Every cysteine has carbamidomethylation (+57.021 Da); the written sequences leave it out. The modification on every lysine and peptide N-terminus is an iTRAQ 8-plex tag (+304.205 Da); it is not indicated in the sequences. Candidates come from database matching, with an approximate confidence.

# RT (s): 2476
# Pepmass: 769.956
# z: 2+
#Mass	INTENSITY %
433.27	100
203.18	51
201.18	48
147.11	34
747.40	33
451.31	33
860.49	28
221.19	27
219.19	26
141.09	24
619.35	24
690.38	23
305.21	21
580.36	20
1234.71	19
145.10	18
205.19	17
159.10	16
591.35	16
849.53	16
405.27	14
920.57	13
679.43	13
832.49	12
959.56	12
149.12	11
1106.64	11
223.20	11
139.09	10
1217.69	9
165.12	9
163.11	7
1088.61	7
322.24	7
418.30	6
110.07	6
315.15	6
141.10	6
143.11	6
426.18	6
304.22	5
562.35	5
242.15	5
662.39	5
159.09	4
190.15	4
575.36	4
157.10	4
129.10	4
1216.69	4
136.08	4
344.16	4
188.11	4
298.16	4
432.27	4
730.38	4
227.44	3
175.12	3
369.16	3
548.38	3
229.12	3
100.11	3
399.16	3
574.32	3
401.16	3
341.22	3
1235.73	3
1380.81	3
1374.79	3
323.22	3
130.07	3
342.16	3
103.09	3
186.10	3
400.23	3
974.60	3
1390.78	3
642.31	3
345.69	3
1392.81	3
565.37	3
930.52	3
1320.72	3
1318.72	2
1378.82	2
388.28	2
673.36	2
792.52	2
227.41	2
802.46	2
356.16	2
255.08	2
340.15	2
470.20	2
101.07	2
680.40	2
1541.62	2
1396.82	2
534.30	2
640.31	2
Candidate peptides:
- QWAGLVEK, very strong, 99%
Modified residues: only the fixed ones
Theoretical neutral mass: 1537.9078 Da
Intensity explained: 45%
Backbone bonds with an ion: 7 of 7
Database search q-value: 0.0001
Peak annotations:
imm Q	101.07
imm W	159.09
internal AGL	242.15
intact tag	305.21
internal WAG	315.15
a1	405.27
b1	433.27
y1	451.31
y2-H2O	562.35
y2	580.36
a2	591.35
b2	619.35
a3	662.39
b3-NH3	673.36
y3	679.43
b3	690.38
b4-NH3	730.38
b4	747.40
y4	792.52
y5-NH3	832.49
y5	849.53
b5	860.49
y6	920.57
b6	959.56
b7	1088.61
y7	1106.64

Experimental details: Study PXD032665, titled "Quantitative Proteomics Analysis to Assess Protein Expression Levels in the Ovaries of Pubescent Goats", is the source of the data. The sample material stems from Capra hircus. Experimental condition: strain: Anhui white goat; material: ovary; itraq mix: prepubertal and pubertal ovaries. Proteins were subjected to digestion with trypsin. The instrument in this experiment was Q Exactive HF.